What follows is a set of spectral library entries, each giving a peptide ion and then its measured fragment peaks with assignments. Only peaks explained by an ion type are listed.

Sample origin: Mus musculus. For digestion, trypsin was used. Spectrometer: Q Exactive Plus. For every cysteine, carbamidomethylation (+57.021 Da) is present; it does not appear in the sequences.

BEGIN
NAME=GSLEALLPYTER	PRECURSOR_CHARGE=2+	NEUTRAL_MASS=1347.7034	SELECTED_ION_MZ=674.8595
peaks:
[102.055,4] <imm(E)>, [136.075,13] <imm(Y)>, [173.128,4] <internal SL-CO>, [175.119,17] <y1>, [185.128,4] <internal AL>, [201.122,10] <internal SL>,
[215.136,3] <internal LE-CO>, [240.132,25] <b3-H2O>, [243.133,12] <internal LE>, [258.144,4] <b3>, [314.169,12] <internal LEA>, [374.208,3] <internal LPY>,
[440.214,3] <b5-H2O>, [458.223,3] <b5>, [553.296,3] <b6-H2O>, [648.299,5] <y5-NH3>, [665.323,100] <y5>, [778.407,48] <y6>,
[891.490,36] <y7>, [962.528,42] <y8>, [1091.569,17] <y9>
END
Conf.: confident

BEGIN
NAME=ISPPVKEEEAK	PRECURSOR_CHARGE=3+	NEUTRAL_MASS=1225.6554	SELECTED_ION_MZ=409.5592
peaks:
[86.097,100] <imm(L/I)>, [102.055,4] <imm(E)>, [129.102,31] <y1-H2O>, [130.086,9] <y1-NH3>, [147.113,15] <y1>, [157.097,11] <internal SP-CO>,
[173.128,16] <a2>, [185.092,6] <internal SP>, [201.123,9] <b2>, [218.150,10] <y2>, [342.854,5] <y9+++>, [465.251,17] <y8++>,
[513.776,18] <y9++>, [733.373,9] <y6>, [832.438,4] <y7>, [929.491,15] <y8>
END
Conf.: confident

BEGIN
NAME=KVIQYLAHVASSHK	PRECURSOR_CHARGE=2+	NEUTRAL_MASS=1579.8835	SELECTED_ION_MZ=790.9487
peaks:
[110.071,40] <imm(H)>, [129.102,100] <y1-H2O>, [130.086,11] <y1-NH3>, [136.075,67] <imm(Y)>, [147.112,12] <y1>, [242.148,16] <internal IQ>,
[284.170,11] <y2>, [341.255,12] <b3>, [371.201,14] <y3>, [405.212,12] <internal IQY>, [458.234,31] <y4>, [529.269,31] <y5>,
[628.340,13] <y6>, [677.365,45] <y12++>, [726.900,16] <y13++>, [765.398,30] <y7>, [836.434,48] <y8>, [949.516,33] <y9>,
[1112.579,36] <y10>, [1240.647,11] <y11>, [1241.659,12] <y11 isotope>, [1353.728,13] <y12>
END
Conf.: confident

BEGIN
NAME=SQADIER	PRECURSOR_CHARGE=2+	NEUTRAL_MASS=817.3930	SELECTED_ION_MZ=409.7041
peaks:
[86.097,20] <imm(L/I)>, [158.092,5] <y1-NH3>, [175.119,31] <y1>, [199.072,7] <b2-NH3>, [216.098,46] <b2>, [287.135,9] <b3>,
[304.159,11] <y2>, [357.182,11] <y6-H2O++>, [417.246,36] <y3>, [532.273,24] <y4>, [603.309,100] <y5>, [714.341,29] <y6-NH3>
END
Conf.: confident